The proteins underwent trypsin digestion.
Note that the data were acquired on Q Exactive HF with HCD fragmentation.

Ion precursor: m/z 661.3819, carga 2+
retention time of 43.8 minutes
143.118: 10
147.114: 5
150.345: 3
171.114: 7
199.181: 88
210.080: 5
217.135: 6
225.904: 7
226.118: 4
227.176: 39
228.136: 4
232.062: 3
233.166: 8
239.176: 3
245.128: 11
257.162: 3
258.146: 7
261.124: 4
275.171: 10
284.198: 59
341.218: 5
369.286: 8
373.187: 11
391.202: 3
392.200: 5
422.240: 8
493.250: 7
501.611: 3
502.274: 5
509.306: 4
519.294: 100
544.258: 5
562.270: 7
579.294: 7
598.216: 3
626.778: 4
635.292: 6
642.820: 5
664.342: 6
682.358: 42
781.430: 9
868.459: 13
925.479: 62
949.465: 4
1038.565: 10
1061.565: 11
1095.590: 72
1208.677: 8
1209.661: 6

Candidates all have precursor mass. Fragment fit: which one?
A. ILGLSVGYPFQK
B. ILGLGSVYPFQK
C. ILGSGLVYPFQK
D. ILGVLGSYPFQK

Best fit: B

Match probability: 99%
Matched peaks:
147.114  y1
275.171  y2
422.240  y3
519.294  y4
682.358  y5
781.430  y6
868.459  y7
925.479  y8
1038.565  y9
1095.590  y10
1208.677  y11
227.176  b2
284.198  b3
257.162  y2-H2O
258.146  y2-NH3
502.274  y4-NH3
199.181  a2
143.118  LG-CO internal
171.114  LG internal
217.135  PF-CO internal
228.136  GLG internal
245.128  PF internal
261.124  YP internal
341.218  LGLG internal
373.187  PFQ internal